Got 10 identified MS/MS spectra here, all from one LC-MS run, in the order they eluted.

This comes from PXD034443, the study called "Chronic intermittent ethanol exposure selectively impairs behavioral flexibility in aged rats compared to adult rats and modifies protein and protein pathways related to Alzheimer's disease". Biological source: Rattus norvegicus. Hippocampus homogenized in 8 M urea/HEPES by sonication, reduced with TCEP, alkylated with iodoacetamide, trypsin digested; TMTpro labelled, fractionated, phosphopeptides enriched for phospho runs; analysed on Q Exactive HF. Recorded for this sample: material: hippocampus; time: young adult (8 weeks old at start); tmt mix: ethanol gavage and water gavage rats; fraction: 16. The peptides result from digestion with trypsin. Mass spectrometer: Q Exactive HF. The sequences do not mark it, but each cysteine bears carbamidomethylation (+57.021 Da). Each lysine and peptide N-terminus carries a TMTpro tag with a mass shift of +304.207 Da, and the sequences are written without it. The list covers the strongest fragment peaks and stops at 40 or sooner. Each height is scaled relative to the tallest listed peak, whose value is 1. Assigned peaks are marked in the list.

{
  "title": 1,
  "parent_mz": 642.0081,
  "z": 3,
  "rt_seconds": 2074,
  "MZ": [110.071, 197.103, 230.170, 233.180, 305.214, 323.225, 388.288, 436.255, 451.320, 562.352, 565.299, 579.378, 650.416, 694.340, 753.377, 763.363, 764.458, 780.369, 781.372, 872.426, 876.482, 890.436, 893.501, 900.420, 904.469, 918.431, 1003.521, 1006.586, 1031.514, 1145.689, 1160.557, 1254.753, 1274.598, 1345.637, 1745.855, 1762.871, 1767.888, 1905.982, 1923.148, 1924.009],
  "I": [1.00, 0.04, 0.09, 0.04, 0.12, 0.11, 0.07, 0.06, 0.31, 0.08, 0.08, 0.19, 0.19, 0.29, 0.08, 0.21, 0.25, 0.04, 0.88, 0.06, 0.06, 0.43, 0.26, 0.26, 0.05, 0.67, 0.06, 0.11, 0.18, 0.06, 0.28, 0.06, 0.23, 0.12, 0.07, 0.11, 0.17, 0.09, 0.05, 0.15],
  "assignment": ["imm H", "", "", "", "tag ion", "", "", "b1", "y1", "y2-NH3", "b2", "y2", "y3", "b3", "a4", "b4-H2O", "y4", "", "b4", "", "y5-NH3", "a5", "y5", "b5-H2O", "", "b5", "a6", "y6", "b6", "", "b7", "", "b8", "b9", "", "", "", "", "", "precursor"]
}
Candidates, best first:
- MEESHLENAQK (99%)
Formula: C69[13C]14H136N18[15N]4O27S | Intensity explained: 85% | Bonds covered: 10 of 10 | Species: Rattus norvegicus | Neutral mass: 1923.002 Da

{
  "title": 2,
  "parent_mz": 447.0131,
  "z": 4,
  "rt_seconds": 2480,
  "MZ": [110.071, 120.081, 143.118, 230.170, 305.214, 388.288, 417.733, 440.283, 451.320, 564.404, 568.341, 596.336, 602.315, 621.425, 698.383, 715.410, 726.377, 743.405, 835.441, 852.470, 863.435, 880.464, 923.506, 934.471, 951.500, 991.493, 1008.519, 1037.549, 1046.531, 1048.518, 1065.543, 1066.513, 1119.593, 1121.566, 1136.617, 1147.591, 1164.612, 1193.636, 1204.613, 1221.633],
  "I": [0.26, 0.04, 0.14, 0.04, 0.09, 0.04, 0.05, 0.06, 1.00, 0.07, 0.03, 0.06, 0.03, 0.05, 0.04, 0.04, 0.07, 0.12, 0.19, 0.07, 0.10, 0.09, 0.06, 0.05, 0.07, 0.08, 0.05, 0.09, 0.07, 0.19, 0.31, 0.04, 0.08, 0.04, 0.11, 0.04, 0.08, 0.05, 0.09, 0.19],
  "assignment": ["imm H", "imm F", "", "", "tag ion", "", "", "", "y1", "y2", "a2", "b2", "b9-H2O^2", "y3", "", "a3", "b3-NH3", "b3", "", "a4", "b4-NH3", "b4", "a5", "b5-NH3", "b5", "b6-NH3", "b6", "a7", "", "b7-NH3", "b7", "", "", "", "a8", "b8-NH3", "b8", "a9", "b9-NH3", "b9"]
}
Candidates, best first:
- QYFHAGGVGLK (99%)
Formula: C71[13C]14H131N17[15N]4O20 | Intensity explained: 82% | Bonds covered: 9 of 10 | Species: Rattus norvegicus | Neutral mass: 1784.023 Da

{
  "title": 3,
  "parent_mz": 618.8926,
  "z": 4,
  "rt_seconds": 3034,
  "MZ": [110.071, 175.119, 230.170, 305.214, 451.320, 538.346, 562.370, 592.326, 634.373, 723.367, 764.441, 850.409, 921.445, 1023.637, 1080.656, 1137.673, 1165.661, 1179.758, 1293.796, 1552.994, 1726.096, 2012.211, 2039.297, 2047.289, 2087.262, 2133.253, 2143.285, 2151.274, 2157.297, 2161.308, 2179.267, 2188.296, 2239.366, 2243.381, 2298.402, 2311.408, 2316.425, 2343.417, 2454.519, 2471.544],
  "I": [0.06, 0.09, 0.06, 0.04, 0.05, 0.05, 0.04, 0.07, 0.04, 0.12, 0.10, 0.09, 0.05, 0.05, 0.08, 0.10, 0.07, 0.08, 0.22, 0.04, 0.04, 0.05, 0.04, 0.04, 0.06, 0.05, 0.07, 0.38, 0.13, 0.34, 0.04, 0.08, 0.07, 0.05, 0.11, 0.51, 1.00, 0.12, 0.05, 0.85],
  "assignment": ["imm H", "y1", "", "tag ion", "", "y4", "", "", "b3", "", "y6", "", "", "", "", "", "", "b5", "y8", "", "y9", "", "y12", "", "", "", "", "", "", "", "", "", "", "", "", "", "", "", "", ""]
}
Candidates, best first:
- ESLIKPKPELHLR (99%)
Formula: C95[13C]21H197N23[15N]6O28 | Intensity explained: 14% | Bonds covered: 7 of 12 | Species: Rattus norvegicus | Neutral mass: 2471.541 Da

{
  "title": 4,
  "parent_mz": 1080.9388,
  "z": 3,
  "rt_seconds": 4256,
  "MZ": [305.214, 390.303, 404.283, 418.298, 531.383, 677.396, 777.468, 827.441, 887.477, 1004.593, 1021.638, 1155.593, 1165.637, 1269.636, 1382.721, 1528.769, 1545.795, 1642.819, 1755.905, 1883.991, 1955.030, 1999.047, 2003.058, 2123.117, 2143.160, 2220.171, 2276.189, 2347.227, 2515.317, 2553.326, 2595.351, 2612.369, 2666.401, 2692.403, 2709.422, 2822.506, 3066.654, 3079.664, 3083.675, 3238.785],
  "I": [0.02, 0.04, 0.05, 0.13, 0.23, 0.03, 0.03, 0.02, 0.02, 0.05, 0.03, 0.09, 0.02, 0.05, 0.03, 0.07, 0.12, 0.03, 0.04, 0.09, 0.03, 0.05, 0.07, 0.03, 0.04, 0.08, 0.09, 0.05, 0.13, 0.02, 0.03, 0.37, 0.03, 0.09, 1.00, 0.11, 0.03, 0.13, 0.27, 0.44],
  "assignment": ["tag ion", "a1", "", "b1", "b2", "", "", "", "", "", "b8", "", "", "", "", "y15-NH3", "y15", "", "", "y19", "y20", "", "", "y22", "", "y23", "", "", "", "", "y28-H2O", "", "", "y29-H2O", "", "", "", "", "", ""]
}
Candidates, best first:
- LLPPPAAGPPAAPAAVPPAACPPRPTAPASR (90%)
Formula: C141[13C]7H239N39[15N]2O38S | Intensity explained: 23% | Bonds covered: 7 of 30 | Species: Rattus norvegicus | Neutral mass: 3239.795 Da

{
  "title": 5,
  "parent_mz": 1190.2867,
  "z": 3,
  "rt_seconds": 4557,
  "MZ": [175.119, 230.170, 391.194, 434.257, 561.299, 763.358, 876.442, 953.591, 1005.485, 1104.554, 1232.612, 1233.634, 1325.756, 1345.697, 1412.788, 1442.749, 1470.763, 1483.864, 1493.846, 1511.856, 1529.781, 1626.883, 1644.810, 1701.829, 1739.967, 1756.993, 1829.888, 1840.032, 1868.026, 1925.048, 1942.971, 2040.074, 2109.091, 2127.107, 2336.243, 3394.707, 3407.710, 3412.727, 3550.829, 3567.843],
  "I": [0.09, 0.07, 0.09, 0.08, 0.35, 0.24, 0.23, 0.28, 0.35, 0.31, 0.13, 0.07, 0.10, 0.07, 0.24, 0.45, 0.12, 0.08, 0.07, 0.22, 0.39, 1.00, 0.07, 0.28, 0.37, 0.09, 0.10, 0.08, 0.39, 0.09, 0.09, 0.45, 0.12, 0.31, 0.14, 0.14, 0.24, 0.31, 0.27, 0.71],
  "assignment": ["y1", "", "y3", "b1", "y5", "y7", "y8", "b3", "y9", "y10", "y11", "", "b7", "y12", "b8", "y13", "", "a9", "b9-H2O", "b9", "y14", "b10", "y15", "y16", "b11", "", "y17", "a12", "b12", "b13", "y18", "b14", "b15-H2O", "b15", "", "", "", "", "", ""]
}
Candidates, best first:
- ESKPSSTSVDLQGDSPLQVEISDAVSER (99%)
Formula: C138[13C]14H252N36[15N]4O57 | Intensity explained: 77% | Bonds covered: 20 of 27 | Species: Rattus norvegicus | Neutral mass: 3567.838 Da

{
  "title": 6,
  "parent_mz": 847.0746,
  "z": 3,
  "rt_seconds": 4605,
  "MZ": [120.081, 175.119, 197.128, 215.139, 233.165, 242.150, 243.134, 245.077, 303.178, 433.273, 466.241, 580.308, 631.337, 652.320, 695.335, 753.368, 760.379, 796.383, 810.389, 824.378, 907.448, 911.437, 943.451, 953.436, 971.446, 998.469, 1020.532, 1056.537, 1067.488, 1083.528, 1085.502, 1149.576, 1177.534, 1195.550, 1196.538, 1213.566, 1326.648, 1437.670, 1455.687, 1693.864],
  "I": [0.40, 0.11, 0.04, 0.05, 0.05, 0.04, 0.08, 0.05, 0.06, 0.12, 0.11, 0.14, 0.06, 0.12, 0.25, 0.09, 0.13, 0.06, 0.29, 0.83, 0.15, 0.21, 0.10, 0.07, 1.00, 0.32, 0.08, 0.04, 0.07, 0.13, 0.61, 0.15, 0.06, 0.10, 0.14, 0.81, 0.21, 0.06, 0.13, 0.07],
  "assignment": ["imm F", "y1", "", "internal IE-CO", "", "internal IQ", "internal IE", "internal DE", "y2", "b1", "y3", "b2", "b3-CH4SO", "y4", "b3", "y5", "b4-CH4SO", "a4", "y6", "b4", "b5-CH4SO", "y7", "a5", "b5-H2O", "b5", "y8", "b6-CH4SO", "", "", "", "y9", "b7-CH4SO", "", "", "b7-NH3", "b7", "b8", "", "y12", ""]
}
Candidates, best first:
- QM[Oxidation]DEFIEIQSSTGTWYQR (99%)
Formula: C105[13C]7H168N26[15N]2O37S | Intensity explained: 92% | Bonds covered: 17 of 17 | Species: Rattus norvegicus | Neutral mass: 2538.202 Da

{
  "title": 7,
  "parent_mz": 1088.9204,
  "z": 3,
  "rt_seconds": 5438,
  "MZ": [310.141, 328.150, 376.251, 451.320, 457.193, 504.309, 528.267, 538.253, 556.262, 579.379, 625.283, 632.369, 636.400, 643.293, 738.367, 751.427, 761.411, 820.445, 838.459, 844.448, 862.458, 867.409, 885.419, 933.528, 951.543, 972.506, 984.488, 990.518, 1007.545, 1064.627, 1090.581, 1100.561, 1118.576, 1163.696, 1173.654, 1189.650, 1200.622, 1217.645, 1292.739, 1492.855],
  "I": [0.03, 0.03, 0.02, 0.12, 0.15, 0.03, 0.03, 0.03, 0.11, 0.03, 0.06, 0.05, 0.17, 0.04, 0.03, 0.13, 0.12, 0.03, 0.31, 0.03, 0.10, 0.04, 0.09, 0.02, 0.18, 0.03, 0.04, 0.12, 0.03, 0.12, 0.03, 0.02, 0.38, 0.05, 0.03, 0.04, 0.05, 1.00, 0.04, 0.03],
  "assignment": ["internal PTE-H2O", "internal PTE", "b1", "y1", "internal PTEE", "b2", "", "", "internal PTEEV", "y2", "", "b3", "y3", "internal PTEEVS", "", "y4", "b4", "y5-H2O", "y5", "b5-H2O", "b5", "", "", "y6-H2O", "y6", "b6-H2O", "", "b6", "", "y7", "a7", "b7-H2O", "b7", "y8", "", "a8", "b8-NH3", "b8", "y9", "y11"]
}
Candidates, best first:
- AQQETQQVPTEEVSLEVLLSDGQK (99%)
Formula: C128[13C]14H236N32[15N]4O50 | Intensity explained: 91% | Bonds covered: 18 of 23 | Species: Rattus norvegicus | Neutral mass: 3263.739 Da

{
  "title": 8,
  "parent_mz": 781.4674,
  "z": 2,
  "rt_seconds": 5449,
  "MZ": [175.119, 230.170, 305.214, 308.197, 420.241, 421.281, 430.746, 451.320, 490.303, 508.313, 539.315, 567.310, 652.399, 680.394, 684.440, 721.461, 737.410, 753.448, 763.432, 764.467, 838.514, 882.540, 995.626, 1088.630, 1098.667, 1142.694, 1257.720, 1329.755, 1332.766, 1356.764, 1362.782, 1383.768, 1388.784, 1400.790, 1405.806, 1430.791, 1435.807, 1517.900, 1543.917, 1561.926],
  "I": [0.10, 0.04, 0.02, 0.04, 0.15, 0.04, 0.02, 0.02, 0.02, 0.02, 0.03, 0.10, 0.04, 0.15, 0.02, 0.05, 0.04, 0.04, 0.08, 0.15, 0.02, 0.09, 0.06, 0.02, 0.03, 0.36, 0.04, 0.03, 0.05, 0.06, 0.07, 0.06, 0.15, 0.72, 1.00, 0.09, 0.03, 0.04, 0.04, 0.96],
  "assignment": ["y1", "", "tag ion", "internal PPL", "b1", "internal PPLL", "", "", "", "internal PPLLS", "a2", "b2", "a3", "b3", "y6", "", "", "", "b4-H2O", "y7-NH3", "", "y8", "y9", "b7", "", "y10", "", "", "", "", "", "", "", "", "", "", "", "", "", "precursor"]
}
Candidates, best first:
- DFLTPPLLSVR (99%)
Formula: C67[13C]7H121N15[15N]2O19 | Intensity explained: 48% | Bonds covered: 6 of 10 | Species: Rattus norvegicus | Neutral mass: 1560.920 Da

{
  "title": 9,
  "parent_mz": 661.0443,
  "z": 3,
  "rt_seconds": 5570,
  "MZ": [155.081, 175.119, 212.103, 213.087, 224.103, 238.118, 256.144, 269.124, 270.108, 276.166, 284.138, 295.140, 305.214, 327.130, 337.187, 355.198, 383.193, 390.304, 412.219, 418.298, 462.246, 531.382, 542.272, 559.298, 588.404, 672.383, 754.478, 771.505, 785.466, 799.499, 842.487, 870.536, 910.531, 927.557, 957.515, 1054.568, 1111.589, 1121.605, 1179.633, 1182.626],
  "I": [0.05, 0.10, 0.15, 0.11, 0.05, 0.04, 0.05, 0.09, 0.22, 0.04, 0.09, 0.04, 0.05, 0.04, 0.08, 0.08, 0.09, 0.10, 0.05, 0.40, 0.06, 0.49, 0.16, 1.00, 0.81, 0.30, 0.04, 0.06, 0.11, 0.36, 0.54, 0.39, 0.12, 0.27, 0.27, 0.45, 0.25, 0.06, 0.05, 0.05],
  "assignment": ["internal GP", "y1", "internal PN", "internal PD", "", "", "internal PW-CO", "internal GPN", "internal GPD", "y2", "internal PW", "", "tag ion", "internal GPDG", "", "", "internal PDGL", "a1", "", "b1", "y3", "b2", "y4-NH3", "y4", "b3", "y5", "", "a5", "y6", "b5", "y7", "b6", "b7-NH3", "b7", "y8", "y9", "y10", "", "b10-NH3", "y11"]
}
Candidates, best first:
- LLGPNAGPDGLIPWTR (99%)
Formula: C85[13C]7H146N22[15N]2O24 | Intensity explained: 94% | Bonds covered: 14 of 15 | Neutral mass: 1980.111 Da

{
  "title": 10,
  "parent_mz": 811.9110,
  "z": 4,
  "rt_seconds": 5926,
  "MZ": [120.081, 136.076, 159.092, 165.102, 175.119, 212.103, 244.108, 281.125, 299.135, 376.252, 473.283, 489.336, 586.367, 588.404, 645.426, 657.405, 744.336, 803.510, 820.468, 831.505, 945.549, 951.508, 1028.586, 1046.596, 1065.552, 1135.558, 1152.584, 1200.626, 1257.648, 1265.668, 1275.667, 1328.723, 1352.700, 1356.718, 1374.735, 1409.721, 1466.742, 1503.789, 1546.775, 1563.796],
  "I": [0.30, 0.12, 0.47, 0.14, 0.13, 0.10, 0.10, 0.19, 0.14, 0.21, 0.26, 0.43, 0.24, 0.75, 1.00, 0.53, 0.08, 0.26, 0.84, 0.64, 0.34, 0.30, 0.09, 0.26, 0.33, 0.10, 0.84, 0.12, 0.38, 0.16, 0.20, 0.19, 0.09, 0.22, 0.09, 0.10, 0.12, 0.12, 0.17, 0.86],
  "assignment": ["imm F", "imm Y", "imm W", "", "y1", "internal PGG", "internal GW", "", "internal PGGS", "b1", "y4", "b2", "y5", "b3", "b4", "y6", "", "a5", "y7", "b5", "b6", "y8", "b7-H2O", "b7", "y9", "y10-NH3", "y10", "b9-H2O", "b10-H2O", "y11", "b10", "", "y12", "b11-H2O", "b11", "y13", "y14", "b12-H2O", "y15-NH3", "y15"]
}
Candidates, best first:
- ALVGWNTGDGVFCPGGSISNMYAINLAR (99%)
Formula: C137[13C]7H223N37[15N]2O42S2 | Intensity explained: 95% | Bonds covered: 22 of 27 | Species: Rattus norvegicus | Neutral mass: 3243.615 Da